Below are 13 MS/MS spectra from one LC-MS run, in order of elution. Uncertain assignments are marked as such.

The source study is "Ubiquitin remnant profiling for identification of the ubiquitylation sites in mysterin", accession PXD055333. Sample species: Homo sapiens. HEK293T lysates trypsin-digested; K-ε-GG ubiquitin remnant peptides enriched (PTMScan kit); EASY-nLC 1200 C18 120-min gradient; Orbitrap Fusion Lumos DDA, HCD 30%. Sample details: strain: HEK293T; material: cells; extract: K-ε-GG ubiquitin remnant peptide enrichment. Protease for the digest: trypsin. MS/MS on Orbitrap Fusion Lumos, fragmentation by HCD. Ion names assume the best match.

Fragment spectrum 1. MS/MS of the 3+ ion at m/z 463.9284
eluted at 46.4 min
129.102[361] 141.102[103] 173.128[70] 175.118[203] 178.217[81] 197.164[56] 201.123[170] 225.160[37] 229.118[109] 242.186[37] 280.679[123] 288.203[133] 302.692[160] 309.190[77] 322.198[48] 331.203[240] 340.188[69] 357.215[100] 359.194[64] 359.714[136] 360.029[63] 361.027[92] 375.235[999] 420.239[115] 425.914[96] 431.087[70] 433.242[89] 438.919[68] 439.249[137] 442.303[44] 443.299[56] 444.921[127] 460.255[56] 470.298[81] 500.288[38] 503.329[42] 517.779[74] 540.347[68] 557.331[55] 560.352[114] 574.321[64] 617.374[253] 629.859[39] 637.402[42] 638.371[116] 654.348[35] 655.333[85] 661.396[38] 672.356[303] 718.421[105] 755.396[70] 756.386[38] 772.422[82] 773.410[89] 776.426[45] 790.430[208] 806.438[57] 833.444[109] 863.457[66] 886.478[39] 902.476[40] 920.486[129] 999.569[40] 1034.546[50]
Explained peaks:
| m/z | ion |
|---|---|
| 175.12 | y1 +R |
| 288.20 | y2 +I |
| 375.24 | y3 +S |
| 617.37 | y4 +K[GG] |
| 309.19 | y4^2 |
| 718.42 | y5 +T |
| 359.71 | y5^2 |
| 833.44 | y6 +D |
| 920.49 | y7 +S |
| 242.19 | b2 +KL |
| 357.22 | b3 +D |
| 470.30 | b4 +L |
| 557.33 | b5 +S |
| 672.36 | b6 +D |
| 773.41 | b7 +T |
| 902.48 | y7-18 |
| 225.16 | b2-17 |
| 340.19 | b3-17 |
| 654.35 | b6-18 |
| 655.33 | b6-17 |
| 755.40 | b7-18 |
| 756.39 | b7-17 |
| 442.30 | a4 |
| 173.13 | int LS-28 |
| 201.12 | int LS |
| 229.12 | int LD |
Best candidate: KLDLSDTK[GG]SIR
Reliability: 0.99
Backbone bonds with an ion: 9 of 10
Measured neutral mass: 1388.763 Da

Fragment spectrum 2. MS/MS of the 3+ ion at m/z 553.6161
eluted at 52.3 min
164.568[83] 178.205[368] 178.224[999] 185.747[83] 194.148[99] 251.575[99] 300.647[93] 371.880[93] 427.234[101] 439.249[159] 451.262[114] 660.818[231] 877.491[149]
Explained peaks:
| m/z | ion |
|---|---|
| 451.26 | y3 +LYR |
| 877.49 | y6 +PSK[GG] |
| 439.25 | y6^2 |
| 660.82 | y10^2 |
Best candidate: LPQPEGC[Carbamidomethyl]PSK[GG]LYR
Reliability: 0.90
Backbone bonds with an ion: 3 of 12
Measured neutral mass: 1657.826 Da

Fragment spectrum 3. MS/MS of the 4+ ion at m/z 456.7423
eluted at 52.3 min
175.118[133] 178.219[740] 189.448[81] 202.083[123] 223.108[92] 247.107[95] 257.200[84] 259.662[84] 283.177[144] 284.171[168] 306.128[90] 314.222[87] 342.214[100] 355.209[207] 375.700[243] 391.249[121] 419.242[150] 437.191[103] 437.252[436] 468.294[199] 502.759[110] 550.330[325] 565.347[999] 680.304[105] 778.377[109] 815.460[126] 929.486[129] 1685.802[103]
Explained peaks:
| m/z | ion |
|---|---|
| 284.17 | y2 +HK |
| 355.21 | y3 +A |
| 468.29 | y4 +L |
| 565.35 | y5 +P |
| 283.18 | y5^2 |
| 929.49 | y8 +NSY |
| 680.30 | b4-17 |
| 419.24 | int PLAH |
Best candidate: QYYK[GG]VVNSYPLAHK
Reliability: 0.90
Backbone bonds with an ion: 5 of 13
Measured neutral mass: 1822.940 Da

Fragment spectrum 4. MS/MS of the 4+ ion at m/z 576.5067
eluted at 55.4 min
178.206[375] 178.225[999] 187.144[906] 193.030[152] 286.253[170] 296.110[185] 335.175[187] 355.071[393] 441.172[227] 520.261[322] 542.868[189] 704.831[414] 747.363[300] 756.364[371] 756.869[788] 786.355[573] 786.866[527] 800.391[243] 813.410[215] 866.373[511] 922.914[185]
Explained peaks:
| m/z | ion |
|---|---|
| 704.83 | y10^2 |
| 786.36 | y11^2 +Y |
| 866.37 | y12^2 +C[Carbamidomethyl] |
| 922.91 | y13^2 +I |
| 441.17 | b5-18 |
Best candidate: NADGTIC[Carbamidomethyl]YDSTHYK[GG]ETWK
Reliability: 0.50
Next best: NADGTIC[Carbamidomethyl]YDSTHYKETWK[GG] [0.10]
Measured neutral mass: 2301.998 Da

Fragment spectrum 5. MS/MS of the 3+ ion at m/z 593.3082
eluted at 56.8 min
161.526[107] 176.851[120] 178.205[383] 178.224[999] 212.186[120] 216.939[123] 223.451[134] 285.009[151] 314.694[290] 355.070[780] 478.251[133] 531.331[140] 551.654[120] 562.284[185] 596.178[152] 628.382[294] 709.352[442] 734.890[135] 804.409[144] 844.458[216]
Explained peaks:
| m/z | ion |
|---|---|
| 531.33 | y5 |
| 628.38 | y6 +P |
| 314.69 | y6^2 |
| 844.46 | y8 +DT |
Best candidate: EFK[GG]SQSIDTPGVISR
Reliability: 0.60
Measured neutral mass: 1776.903 Da

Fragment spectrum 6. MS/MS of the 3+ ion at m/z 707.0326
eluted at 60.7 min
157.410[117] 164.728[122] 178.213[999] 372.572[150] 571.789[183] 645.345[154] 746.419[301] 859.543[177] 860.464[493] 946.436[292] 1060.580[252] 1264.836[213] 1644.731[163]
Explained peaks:
| m/z | ion |
|---|---|
| 746.42 | y6 |
| 860.46 | y7 +N |
| 1060.58 | y9 +TV |
| 946.44 | b7 |
| 571.79 | b9-18^2 |
Best candidate: LK[GG]AM[Oxidation]DQEITVNPQFVQK
Reliability: 0.90
Backbone bonds with an ion: 4 of 16
Measured neutral mass: 2118.076 Da

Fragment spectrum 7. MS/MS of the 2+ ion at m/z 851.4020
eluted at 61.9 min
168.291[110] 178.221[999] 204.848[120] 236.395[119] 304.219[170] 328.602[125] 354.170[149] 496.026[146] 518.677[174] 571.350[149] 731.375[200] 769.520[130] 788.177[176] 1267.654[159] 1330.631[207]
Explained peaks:
| m/z | ion |
|---|---|
| 571.35 | y5 |
| 731.38 | y6 +C[Carbamidomethyl] |
| 1330.63 | y10 |
Best candidate: EK[GG]YC[Carbamidomethyl]YIC[Carbamidomethyl]PDIVK
Reliability: 0.90
Backbone bonds with an ion: 3 of 11
Measured neutral mass: 1700.789 Da

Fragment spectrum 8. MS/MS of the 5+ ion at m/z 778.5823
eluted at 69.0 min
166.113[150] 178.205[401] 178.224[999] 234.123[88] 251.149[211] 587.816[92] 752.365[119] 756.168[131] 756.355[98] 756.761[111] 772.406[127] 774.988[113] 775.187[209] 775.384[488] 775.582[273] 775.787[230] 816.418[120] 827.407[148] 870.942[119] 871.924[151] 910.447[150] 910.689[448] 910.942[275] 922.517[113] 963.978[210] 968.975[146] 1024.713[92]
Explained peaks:
| m/z | ion |
|---|---|
| 166.11 | y2^2 +RR |
| 827.41 | y15^2 |
| 870.94 | y16^2 +S |
| 963.98 | y17^2 +W |
| 251.15 | b2 +LH |
| 774.99 | parent-18^5 |
| 775.19 | parent-17^5 |
| 775.38 | parent-17^5+i |
| 775.58 | parent-17^5+2i |
| 775.79 | parent-17^5+3i |
Best candidate: LHTFESHK[GG]DEIFQVHWSPHNETILASSGTDRR
Reliability: 0.60
Measured neutral mass: 3887.875 Da

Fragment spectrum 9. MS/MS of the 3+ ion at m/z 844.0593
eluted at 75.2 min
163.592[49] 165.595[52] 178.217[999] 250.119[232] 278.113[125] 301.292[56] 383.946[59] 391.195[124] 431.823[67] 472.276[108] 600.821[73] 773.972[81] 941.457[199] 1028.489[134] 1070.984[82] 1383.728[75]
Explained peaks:
| m/z | ion |
|---|---|
| 472.28 | y4 |
| 941.46 | y8 |
| 1028.49 | y9 +S |
| 278.11 | b2 +NY |
| 391.20 | b3 +I |
| 250.12 | a2 |
Best candidate: NYIYEDAYDK[GG]LSPENEPDLK
Reliability: 0.90
Backbone bonds with an ion: 5 of 19
Measured neutral mass: 2529.156 Da

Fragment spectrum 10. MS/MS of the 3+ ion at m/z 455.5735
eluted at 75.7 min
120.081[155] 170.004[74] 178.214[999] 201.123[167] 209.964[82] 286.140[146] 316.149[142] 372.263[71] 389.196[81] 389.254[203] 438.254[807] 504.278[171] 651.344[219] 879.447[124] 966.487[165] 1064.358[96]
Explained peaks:
| m/z | ion |
|---|---|
| 389.25 | y2 +K[GG]K |
| 504.28 | y3 +D |
| 651.34 | y4 +F |
| 879.45 | y6 +DI |
| 966.49 | y7 +S |
| 286.14 | b3 +DGI |
| 316.15 | int ISD |
| 120.08 | immonium F |
Best candidate: DGIISDIFDK[GG]K
Reliability: 0.85
Next best: DGIISDIFDKK[GG] [0.15]
Backbone bonds with an ion: 6 of 10
Measured neutral mass: 1363.699 Da

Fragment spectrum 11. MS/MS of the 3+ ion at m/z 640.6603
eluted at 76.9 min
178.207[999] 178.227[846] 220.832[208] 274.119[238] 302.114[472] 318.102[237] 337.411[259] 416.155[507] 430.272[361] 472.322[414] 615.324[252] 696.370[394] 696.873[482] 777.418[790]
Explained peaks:
| m/z | ion |
|---|---|
| 430.27 | y4 |
| 777.42 | y7 +PSY |
| 696.37 | y11^2 |
| 302.11 | b2 +DW |
| 416.16 | b3 +N |
| 274.12 | a2 |
| 615.32 | int PFK[GG]Q |
| 696.87 | y11^2+i |
Best candidate: DWNIPFK[GG]QPSYPSVK
Reliability: 0.90
Backbone bonds with an ion: 5 of 14
Measured neutral mass: 1918.959 Da

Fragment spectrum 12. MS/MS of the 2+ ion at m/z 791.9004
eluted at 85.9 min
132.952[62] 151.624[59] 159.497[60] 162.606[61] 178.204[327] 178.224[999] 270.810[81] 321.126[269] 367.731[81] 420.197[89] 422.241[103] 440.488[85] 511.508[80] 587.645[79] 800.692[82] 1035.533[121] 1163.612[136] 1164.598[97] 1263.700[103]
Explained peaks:
| m/z | ion |
|---|---|
| 422.24 | y4 |
| 1163.61 | y9 |
| 321.13 | b2 +[Acetyl]-MF |
| 420.20 | b3 +V |
Best candidate: [Acetyl]-MFVQEEK[GG]IFAGK
Reliability: 0.90
Backbone bonds with an ion: 3 of 11
Measured neutral mass: 1581.786 Da

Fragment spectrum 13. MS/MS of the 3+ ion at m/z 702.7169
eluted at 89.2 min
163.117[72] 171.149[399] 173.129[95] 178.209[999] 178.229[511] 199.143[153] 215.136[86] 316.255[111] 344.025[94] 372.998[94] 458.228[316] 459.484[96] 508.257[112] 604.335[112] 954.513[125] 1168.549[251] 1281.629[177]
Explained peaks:
| m/z | ion |
|---|---|
| 1168.55 | y9 |
| 1281.63 | y10 +L |
| 954.51 | y16^2 |
| 199.14 | b2 +VV |
| 171.15 | a2 |
Best candidate: VVSIIAELLSTK[GG]TDM[Oxidation]VEK
Reliability: 0.45
Next best: VVSIIAELLSTKTDM[Oxidation]VEK[GG] [0.15]
Measured neutral mass: 2105.129 Da